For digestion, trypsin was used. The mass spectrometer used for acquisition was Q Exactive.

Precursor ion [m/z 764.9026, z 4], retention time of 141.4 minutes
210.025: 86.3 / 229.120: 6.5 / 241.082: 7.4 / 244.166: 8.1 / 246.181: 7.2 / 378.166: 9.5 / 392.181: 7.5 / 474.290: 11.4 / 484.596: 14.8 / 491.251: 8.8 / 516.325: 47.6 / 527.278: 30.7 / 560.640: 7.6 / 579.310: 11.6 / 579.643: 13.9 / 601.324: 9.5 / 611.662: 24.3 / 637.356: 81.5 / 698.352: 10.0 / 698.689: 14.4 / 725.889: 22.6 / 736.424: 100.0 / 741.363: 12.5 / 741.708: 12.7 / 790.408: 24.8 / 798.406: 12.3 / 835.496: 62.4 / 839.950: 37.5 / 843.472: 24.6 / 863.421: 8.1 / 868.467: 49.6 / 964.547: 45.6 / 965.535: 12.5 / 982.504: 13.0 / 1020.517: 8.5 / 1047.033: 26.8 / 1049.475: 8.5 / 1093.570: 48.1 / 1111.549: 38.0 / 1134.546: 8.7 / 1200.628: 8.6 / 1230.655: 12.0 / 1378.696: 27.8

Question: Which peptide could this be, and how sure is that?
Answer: VRFIPTEKNDIHEVGPMEEVVYDLVK
Match probability: 0.99

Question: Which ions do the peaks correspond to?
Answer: y6 = 736.42 | y5 = 637.36 | y7 = 835.50 | b15(2+) = 868.47 | y9 = 1093.57 | b4 = 516.33 | y8 = 964.55 | b19(2+) = 1111.55 | b14(2+) = 839.95 | b13(3+) = 527.28 | y12 = 1378.70 | b18(2+) = 1047.03 | b13(2+) = 790.41 | b7 = 843.47 | b16(3+) = 611.66 | b12(2+) = 725.89 | b18(3+) 13C = 698.69 | b15(3+) 13C = 579.64 | b17(2+) = 982.50 | b19(3+) = 741.36 | b15(3+) = 579.31 | y4 = 474.29 | b18(3+) = 698.35 | int. VYD = 378.17 | int. EVVY = 491.25 | b10 = 1200.63 | y15-H2O(2+) = 863.42 | int. YDL = 392.18 | y2 = 246.18 | int. DI = 229.12

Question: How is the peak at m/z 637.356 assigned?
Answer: m/z 637.356 represents y5, namely the last 5 residues (YDLVK), charge 1+.

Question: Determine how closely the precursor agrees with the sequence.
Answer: The calculated value is m/z 764.8995, and the resulting error is +4.1 ppm.